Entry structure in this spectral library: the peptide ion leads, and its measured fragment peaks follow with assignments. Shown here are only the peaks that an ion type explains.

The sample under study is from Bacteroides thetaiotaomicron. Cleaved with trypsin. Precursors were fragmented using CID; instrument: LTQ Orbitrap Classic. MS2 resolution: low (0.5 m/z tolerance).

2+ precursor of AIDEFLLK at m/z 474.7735
147.08 1.2 y1
157.15 9.7 a2
185.03 11.8 b2
260.23 3.1 y2
300.12 1.8 b3
373.36 1.1 y3
429.16 1.0 b4
465.91 3.2 precursor-H2O^2
520.45 2.1 y4
649.41 4.3 y5
689.28 4.7 b6
764.47 100.0 y6
765.52 3.5 y6 isotope
802.35 7.2 b7
Match confidence: 99%